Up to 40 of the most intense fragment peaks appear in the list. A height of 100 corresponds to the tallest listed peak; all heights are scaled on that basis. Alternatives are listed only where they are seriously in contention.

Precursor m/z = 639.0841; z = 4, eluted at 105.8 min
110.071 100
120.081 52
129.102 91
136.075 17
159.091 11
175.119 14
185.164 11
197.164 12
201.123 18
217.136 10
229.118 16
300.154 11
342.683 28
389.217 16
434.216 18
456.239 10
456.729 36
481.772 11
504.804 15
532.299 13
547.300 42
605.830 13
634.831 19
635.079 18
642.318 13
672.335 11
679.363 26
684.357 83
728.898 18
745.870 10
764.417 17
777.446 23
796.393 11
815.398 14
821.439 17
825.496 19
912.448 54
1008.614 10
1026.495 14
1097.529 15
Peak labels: 175.119 (y1); 434.216 (y3); 547.300 (y4); 684.357 (y5); 342.683 (y5^2+); 815.398 (y6); 912.448 (y7); 456.729 (y7^2+); 1026.495 (y8); 1097.529 (y9); 672.335 (y11^2+); 745.870 (y12^2+); 796.393 (y13^2+); 481.772 (b10^2+); 532.299 (b11^2+); 605.830 (b12^2+); 679.363 (b13^2+); 728.898 (b14^2+); 764.417 (b15^2+); 821.439 (b16^2+); 634.831 (precursor-NH3^4+); 201.123 (LD-CO internal); 229.118 (LD internal); 300.154 (DLA internal); 110.071 (Imm-H); 120.081 (Imm-F); 635.079 (precursor-NH3^4+ iso1)
Candidate sequences:
1) KLDLAAAAAHTFFVANPMHLQMR [0.99]
Modifications: none
Theoretical neutral mass: 2552.3144 Da
Bond coverage: 12 of 22
From protein: Prolyl 3-hydroxylase 3 (P3H3, Q8IVL6)
Organism: Homo sapiens
Order not fixed by the main ion series: K1-H10, Q21-M22

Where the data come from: The sample was sourced from Homo sapiens. Sample details: material: cultured cells; method: SILAC triplex (light, medium, heavy), Q Exactive HCD DDA; mixed cell types: embryonic stem cells, embryonic stem cell-derived MSC, bone marrow-derived MSC; extract: nuclear protein fraction; fraction: 12. Cleavage enzyme: trypsin. Spectra were acquired by HCD fragmentation.